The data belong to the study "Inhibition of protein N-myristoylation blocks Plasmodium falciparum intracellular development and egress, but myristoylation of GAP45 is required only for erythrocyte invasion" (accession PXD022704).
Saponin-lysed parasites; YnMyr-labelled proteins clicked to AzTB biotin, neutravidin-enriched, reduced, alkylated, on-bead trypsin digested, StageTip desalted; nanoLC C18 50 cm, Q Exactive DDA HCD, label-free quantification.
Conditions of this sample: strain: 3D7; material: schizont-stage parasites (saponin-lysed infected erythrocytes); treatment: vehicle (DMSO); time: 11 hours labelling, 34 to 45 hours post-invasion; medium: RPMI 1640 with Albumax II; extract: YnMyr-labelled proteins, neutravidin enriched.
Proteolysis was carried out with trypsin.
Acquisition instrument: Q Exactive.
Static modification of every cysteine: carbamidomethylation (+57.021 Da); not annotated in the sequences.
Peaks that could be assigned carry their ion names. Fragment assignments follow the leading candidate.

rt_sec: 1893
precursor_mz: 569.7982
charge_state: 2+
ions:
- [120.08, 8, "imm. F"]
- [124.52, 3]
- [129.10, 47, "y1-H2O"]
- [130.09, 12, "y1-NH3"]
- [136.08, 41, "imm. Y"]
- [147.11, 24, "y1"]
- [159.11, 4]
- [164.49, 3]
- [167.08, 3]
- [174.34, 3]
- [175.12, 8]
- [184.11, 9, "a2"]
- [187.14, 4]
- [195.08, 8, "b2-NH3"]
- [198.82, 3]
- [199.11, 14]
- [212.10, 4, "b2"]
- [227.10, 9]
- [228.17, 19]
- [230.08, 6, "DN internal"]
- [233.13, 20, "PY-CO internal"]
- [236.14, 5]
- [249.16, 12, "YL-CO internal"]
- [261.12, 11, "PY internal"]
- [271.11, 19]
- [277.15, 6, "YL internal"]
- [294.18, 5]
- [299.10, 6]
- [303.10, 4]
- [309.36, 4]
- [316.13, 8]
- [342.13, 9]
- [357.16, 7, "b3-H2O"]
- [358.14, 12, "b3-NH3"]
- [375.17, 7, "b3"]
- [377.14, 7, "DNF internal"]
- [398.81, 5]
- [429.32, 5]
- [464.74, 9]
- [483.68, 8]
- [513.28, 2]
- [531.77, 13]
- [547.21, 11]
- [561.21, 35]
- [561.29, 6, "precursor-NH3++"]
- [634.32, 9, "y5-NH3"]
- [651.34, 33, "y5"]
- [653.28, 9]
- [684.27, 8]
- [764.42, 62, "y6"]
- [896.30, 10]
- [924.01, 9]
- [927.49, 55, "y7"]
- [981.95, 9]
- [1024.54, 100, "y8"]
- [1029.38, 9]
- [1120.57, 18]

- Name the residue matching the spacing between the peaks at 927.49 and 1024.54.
  The gap is 97.05, which matches proline (P), residue mass 97.05.

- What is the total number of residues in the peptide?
  9 residues long.

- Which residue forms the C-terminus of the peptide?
  Lysine (K).

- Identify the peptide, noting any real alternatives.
  1) NPYLDNFKK (0.98)

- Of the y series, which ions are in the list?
  y1, y5, y6, y7 and y8.

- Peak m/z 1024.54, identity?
  The ion at m/z 1024.54 is y8, corresponding to the last 8 residues (PYLDNFKK), charge 1+.

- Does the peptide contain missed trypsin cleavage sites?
  It contains 1, located after K8.